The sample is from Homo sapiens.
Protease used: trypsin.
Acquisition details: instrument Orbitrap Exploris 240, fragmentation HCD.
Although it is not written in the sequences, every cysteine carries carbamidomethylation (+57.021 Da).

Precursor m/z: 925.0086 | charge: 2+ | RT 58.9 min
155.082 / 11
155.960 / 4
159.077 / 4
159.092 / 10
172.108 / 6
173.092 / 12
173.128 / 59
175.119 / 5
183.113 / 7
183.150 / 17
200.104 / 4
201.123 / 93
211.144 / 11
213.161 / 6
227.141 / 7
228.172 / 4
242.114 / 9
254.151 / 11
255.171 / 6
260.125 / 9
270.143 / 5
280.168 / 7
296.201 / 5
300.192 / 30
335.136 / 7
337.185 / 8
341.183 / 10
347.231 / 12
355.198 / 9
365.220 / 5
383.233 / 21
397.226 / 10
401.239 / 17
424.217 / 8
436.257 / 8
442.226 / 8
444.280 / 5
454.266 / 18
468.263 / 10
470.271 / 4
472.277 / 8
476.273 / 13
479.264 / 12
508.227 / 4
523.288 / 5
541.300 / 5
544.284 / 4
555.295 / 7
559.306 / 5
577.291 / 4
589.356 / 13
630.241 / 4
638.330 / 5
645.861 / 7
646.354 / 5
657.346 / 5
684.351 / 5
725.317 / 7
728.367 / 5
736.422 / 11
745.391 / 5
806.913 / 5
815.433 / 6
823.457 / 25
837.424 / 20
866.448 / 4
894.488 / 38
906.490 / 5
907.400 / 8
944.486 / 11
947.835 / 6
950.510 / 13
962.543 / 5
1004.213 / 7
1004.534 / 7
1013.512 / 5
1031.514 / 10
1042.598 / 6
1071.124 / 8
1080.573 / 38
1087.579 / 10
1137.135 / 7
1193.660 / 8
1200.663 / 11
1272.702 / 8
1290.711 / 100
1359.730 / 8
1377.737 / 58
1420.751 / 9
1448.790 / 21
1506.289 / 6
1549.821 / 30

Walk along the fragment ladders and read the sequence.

At charge 2+, a precursor m/z of 925.0086 gives a neutral mass of 1848.003 Da.

y series (read from the C-terminus; start 19.018, water plus a proton):
y 347.231: +328.213 = an unassigned stretch
y 476.273: +129.042 = E
y 589.356: +113.083 = L/I
y 736.422: +147.066 = F
y 823.457: +87.035 = S
y 894.488: +71.031 = A
y 1080.573: +186.085 = W
y 1193.660: +113.087 = L/I
y 1290.711: +97.051 = P
y 1377.737: +87.026 = S
y 1448.790: +71.053 = A
y 1549.821: +101.031 = T
From the final y ion to the whole peptide (MH+): 299.19 = an unassigned stretch

The b ions, taken from the N-terminus, build up from a proton (1.007):
b2 201.123: +200.116 = a mass that would fit L/I + S, or T + V
b3 300.192: +99.069 = V
b4 401.239: +101.047 = T
b5 472.277: +71.038 = A
b6 559.306: +87.029 = S

So far the sequence reads (200.116 Da)VTASPLWASFLE(328.213 Da), with masses in place of the unread parts. Mass does not tell L from I, so L stands for either.

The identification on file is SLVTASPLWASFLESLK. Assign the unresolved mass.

The gap of 200.116 is SL, calculated 200.116.
The gap of 328.213 is SLK, calculated 328.211.
Peptide mass: 1848.003 Da (calculated).

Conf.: 0.99
Peak labels:
155.082 → internal TA-H2O
159.077 → internal AS
159.092 → immonium W
173.092 → internal TA
173.128 → a_2
183.113 → b_2-H2O
183.150 → internal PL-CO
201.123 → b_2
211.144 → internal PL
213.161 → internal LV
242.114 → internal TAS-H2O
260.125 → internal TAS
300.192 → b_3
347.231 → y_3
383.233 → b_4-H2O
397.226 → internal PLW
401.239 → b_4
444.280 → a_5
454.266 → b_5-H2O
468.263 → internal PLWA
472.277 → b_5
476.273 → y_4
541.300 → b_6-H2O
555.295 → internal PLWAS
559.306 → b_6
589.356 → y_5
645.861 → y_11 2+
736.422 → y_6
823.457 → y_7
894.488 → y_8
1080.573 → y_9
1193.660 → y_10
1272.702 → y_11-H2O
1290.711 → y_11
1359.730 → y_12-H2O
1377.737 → y_12
1448.790 → y_13
1549.821 → y_14